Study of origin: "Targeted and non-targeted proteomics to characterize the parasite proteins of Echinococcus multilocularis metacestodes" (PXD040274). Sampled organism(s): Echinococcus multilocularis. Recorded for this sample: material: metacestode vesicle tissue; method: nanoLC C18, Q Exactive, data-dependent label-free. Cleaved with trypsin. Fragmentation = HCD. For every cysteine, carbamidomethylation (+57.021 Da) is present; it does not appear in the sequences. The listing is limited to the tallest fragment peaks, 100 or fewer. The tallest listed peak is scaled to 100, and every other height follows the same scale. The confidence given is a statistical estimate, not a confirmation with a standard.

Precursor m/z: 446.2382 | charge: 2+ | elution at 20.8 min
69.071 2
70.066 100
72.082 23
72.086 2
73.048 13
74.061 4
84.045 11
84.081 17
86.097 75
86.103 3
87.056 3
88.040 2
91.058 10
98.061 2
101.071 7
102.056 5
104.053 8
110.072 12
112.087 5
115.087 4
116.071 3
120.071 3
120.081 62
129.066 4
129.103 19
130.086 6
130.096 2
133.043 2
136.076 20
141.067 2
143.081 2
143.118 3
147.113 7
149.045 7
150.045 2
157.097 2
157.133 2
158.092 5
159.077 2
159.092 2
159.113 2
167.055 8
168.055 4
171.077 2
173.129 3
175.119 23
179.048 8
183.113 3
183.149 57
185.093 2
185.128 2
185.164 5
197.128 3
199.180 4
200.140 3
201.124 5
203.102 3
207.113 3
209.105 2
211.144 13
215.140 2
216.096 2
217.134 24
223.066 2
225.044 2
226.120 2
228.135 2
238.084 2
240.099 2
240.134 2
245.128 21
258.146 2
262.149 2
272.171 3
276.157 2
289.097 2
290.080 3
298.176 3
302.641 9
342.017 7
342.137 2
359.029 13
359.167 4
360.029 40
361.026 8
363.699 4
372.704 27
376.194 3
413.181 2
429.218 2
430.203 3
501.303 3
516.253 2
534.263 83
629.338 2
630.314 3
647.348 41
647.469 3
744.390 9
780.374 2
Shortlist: {"FPISANSR": 0.99}
PTMs: none; Molecular formula: C39H62N12O12; Calculated monoisotopic mass: 890.4610 Da; Mass error: +0.9 ppm; Backbone bonds with an ion: 6 of 7; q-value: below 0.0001; Precursor neutral mass: 890.462 Da
Interpreted peaks: 70.066 (P immonium), 86.097 (L/I immonium), 87.056 (N immonium), 112.087 (R-NH3 immonium), 120.081 (F immonium), 141.067 (internal SA-H2O), 158.092 (y1-NH3), 159.077 (internal SA), 173.129 (internal IS-CO), 175.119 (y1), 183.113 (internal IS-H2O), 183.149 (internal PI-CO), 201.124 (internal IS), 211.144 (internal PI), 217.134 (a2), 245.128 (b2), 262.149 (y2), 298.176 (internal PIS), 359.167 (y3-NH3), 363.699 (y7-H2O²⁺), 372.704 (y7²⁺), 376.194 (y3), 429.218 (y4-H2O), 430.203 (y4-NH3), 516.253 (y5-H2O), 534.263 (y5), 629.338 (y6-H2O), 647.348 (y6)